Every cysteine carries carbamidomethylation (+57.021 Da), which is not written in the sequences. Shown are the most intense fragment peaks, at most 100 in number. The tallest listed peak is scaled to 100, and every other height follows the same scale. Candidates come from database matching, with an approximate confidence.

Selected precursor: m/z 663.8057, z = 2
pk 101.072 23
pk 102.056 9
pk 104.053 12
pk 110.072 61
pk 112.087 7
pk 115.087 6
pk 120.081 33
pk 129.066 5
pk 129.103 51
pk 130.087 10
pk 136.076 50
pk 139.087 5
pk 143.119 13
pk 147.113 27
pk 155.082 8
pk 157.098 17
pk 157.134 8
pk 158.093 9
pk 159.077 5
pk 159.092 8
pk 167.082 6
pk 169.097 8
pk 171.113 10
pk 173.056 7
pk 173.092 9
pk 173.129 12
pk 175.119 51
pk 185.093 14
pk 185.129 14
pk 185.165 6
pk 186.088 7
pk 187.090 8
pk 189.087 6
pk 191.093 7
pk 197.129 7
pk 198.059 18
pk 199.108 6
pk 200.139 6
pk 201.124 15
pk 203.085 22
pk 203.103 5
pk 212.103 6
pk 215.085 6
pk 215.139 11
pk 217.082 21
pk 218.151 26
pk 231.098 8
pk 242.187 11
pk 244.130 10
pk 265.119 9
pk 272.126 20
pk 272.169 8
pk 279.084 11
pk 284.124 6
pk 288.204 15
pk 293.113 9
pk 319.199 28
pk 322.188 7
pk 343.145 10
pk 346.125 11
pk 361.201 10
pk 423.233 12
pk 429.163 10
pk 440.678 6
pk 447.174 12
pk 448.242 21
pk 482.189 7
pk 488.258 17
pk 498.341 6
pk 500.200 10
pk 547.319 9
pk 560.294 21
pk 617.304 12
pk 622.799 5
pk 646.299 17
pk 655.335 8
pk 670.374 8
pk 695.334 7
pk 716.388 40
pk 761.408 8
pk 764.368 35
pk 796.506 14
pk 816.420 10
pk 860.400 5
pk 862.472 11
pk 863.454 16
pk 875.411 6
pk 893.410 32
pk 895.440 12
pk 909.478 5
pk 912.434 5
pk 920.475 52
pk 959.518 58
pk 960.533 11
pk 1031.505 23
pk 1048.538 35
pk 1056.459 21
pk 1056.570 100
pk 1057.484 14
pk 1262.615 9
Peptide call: M[+15.9949]MQGFGVHTFR (confidence 55%); else MM[+15.9949]QGFGVHTFR (confidence 40%)
Source protein: Catalase (katE, A0ABY3ZCM1)
Interpreted peaks, assuming the first:
  101.072 Q immonium
  104.053 M immonium
  110.072 H immonium
  112.087 R-NH3 immonium
  120.081 F immonium
  158.093 y1-NH3
  175.119 y1
  215.085 b2-CH4SO
  279.084 b2
  322.188 y2
  343.145 b3-CH4SO
  423.233 y3
  560.294 y4
  716.388 y6
  863.454 y7
  920.475 y8
  1031.505 y9-NH3
  1048.538 y9

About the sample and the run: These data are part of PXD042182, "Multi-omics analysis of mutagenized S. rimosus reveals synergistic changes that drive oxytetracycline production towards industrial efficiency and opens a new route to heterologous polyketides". The sample comes from Streptomyces rimosus subsp. rimosus. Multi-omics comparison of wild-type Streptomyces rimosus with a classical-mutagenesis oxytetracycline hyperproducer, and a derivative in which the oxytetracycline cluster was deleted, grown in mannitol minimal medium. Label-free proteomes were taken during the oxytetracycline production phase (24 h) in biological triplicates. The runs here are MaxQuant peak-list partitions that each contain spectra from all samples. The sample: material: cells. Proteolysis: trypsin. Recorded on Q Exactive HF. These are deconvoluted peaks, so an ion of higher charge, the precursor included, can appear at its 1+ m/z.